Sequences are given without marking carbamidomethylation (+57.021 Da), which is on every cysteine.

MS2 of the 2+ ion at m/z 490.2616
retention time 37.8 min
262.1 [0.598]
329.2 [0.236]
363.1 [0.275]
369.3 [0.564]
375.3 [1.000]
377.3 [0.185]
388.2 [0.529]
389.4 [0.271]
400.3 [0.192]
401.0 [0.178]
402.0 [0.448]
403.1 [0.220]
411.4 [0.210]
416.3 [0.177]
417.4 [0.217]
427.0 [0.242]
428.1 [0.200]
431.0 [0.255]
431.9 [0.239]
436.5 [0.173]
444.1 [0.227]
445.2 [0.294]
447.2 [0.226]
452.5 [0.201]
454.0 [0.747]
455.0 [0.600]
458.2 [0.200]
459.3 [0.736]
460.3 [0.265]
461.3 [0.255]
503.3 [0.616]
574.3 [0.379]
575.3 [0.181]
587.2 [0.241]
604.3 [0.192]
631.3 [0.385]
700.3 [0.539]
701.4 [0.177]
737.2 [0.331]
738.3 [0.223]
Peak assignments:
  262.1 y2
  369.3 y6++
  375.3 y3
  388.2 b3-H2O
  503.3 y4
  574.3 y5
  575.3 y5 isotope
  587.2 b5-H2O
  700.3 b6-H2O
  701.4 b6-H2O isotope
  737.2 y6
First choice: EIYAQLSR
Reliability: 99%
Also possible: nothing close
Mods: none; Elemental formula: C43H70N12O14; Calculated monoisotopic mass: 978.5134 Da; Error: -4.9 ppm; Matched intensity: 38%; Backbone bonds with an ion: 5 of 7; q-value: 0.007; Organism: Pseudomonas putida

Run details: Sample origin: Pseudomonas putida KT2440. Sample conditions: strain: KT2440; material: PHA granules; medium: M63 nitrogen-limited minimal medium with 15 mM sodium octanoate; time: 24 hours; extract: glycerol gradient granule isolation. The proteins underwent trypsin digestion. Which instrument and fragmentation? LTQ Orbitrap Velos and CID. MS2 resolution: low (0.5 m/z tolerance).